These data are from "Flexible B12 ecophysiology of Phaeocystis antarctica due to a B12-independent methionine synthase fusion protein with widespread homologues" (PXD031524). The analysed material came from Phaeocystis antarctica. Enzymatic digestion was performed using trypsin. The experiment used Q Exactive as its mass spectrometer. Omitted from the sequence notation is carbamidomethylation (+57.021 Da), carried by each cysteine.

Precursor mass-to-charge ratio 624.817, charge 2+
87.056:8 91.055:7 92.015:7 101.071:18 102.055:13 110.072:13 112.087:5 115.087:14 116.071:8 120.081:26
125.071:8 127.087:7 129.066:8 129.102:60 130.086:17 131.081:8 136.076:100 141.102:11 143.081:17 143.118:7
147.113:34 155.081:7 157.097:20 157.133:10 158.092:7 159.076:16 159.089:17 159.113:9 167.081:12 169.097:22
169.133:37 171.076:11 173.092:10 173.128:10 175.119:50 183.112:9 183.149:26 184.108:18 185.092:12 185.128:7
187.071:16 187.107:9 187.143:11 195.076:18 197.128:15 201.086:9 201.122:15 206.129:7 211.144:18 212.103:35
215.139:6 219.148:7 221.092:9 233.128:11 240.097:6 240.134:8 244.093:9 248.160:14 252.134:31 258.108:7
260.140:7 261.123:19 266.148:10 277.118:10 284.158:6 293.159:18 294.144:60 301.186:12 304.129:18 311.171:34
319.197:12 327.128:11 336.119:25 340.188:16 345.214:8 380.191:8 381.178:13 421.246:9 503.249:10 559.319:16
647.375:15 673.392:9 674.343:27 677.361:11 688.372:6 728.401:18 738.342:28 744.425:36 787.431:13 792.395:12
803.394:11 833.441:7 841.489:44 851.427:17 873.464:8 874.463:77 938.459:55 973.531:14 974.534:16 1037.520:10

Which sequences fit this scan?
- NPVSLDTM(+15.99)SIR (confidence 99%)

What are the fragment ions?
y8-CH4SO 874.463, b3-NH3 294.144, y8 938.459, y1 175.119, b2 212.103, b3 311.171, y6 738.342, y6-CH4SO 674.343, int TM(+15.99)S 336.119, b3-H2O 293.159, b2-NH3 195.076, a2 184.108, y7 851.427, y5-CH4SO 559.319, y9-CH4SO isotope 974.534, y9-CH4SO 973.531, y7-CH4SO 787.431, b4-NH3 381.178, y9 1037.520, int PVS-H2O 266.148, b4-H2O 380.191, a1 87.056, y1-NH3 158.092, int PVS 284.158, immonium R-NH3 112.087

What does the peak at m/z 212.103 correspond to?
The signal at m/z 212.103 is annotated b2: the first 2 residues (NP), charge 1+.

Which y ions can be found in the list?
y1, y6, y7, y8 and y9.

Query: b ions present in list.
b2 and b3.